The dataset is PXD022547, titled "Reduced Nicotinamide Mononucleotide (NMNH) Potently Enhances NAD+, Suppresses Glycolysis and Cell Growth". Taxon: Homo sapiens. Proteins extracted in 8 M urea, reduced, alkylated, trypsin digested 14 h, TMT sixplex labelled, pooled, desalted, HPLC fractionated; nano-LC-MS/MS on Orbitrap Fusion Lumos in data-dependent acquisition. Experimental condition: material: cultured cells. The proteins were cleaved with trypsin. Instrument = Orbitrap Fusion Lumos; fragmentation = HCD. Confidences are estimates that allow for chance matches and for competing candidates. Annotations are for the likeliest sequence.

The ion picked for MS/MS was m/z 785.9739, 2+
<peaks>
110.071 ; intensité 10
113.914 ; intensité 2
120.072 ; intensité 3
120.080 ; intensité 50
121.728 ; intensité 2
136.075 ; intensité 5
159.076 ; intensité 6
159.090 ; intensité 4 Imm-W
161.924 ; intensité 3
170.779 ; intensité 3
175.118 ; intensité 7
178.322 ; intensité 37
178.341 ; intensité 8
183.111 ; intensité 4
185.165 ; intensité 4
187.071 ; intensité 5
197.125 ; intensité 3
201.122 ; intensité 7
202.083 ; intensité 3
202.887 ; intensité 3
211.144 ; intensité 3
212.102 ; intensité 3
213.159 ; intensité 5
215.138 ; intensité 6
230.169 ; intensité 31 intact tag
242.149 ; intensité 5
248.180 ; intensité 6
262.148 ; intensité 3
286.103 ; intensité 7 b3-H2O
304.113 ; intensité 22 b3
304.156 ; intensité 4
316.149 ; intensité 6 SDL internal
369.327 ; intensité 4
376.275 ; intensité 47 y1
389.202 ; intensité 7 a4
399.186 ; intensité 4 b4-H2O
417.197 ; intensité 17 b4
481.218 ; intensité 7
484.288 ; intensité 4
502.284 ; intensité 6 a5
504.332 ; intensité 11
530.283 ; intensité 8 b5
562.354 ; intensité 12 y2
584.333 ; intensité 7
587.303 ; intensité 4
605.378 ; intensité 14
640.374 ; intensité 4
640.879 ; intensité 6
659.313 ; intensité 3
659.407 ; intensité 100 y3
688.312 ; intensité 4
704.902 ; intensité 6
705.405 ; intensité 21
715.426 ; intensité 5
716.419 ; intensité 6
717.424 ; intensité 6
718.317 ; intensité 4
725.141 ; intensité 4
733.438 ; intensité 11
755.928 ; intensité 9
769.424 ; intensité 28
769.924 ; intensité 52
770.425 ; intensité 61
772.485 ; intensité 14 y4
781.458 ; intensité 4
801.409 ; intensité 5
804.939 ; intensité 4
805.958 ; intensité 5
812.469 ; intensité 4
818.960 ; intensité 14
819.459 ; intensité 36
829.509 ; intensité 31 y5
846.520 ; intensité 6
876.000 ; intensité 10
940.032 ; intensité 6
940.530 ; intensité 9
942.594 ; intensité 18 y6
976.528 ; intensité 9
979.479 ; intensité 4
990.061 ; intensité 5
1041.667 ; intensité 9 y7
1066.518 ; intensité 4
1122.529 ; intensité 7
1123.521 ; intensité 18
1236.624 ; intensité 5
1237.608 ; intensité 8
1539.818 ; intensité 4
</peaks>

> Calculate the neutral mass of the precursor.
1569.933 Da, calculated as (m/z − 1.00728) × 2.

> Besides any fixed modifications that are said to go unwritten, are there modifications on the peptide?
Yes. The peptide carries the following: a TMT 6/10/11-plex tag on K12.

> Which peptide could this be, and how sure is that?
TSDLIVLGLPWK(+229.16)
Conf.: 99%